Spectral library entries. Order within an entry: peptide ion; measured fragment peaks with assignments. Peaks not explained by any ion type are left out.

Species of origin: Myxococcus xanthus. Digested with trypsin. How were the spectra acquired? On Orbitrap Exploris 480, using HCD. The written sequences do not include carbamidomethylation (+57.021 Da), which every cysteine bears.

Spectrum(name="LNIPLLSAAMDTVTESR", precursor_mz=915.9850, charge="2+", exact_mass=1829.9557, peaks=[(1603.839, 231, "y15"), (1490.753, 9999, "y14"), (1472.749, 267, "y14-H2O"), (1393.703, 1153, "y13"), (1280.615, 3930, "y12"), (1167.531, 7895, "y11"), (1149.517, 259, "y11-H2O"), (1080.499, 3393, "y10"), (1009.462, 3693, "y9"), (938.424, 2464, "y8"), (907.478, 159, "prec-NH3^2"), (893.538, 218, "b9"), (807.384, 1564, "y7"), (802.421, 1444, "y15^2"), (751.475, 367, "b7"), (745.880, 7079, "y14^2"), (736.875, 808, "y14-H2O^2"), (697.349, 103, "y13^2"), (692.358, 1178, "y6"), (664.440, 992, "b6"), (647.418, 277, "b6-NH3"), (640.815, 267, "y12^2"), (636.446, 315, "a6"), (591.311, 325, "y5"), (553.334, 563, "internal PLLSAA"), (551.356, 1301, "b5"), (534.329, 605, "b5-NH3"), (523.356, 232, "a5"), (492.241, 864, "y4"), (482.299, 435, "internal PLLSA"), (438.269, 657, "b4"), (437.312, 307, "internal IPLL"), (421.244, 370, "b4-NH3"), (411.259, 682, "internal PLLS"), (391.193, 246, "y3"), (341.218, 1433, "b3"), (325.186, 326, "internal NIP"), (324.228, 1930, "internal IPL"), (323.207, 124, "b3-H2O"), (313.223, 200, "a3"), (262.151, 840, "y2")])
Confidence: secure, 99%